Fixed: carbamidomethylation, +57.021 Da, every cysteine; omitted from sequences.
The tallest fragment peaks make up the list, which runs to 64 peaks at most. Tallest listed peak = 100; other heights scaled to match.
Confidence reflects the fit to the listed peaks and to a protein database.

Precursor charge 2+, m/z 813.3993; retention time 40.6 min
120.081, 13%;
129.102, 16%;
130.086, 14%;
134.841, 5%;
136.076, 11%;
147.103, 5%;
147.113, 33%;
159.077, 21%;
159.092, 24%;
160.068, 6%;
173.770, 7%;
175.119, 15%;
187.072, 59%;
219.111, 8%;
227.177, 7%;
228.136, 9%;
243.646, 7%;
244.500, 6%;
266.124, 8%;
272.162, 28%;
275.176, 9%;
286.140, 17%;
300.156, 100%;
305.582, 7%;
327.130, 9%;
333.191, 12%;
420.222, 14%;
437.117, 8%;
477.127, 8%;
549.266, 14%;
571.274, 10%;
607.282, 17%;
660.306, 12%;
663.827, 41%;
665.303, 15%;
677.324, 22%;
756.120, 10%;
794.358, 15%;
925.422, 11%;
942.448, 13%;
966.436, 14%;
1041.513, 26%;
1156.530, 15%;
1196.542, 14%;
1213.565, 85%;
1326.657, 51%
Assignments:
- y1+ +K, 147.113
- y2+ +W, 333.191
- y3+ +S, 420.222
- y4+ +E, 549.266
- y5+ +Q, 677.324
- y7+ +QH, 942.448
- y8+ +V, 1041.513
- y9+ +D, 1156.530
- y10+ +G, 1213.565
- y10++, 607.282
- y11+ +L, 1326.657
- y11++, 663.827
- b2+ +DA, 187.072
- b3+ +I, 300.156
- y1-H2O+, 129.102
- y1-NH3+, 130.086
- y5-NH3+, 660.306
- y7-NH3+, 925.422
- y10-NH3+, 1196.542
- a2+, 159.077
- a3+, 272.162
- internal IL, 227.177
- internal VQ, 228.136
- internal QH, 266.124
- internal LGD, 286.140
- imm W, 159.092
Plausible peptides: {"DAILGDVQHQESWK": 0.99}
PTMs: none | Elemental formula: C71H108N20O24 | Error: -0.3 ppm | Share of listed intensity explained: 78% | Backbone bonds with an ion: 11 of 13 | Neutral mass: 1624.784 Da | Residues whose order the peaks leave open: D1-A2, Q8-H9

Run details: Proteins were digested with trypsin. Fragment ions were generated by HCD.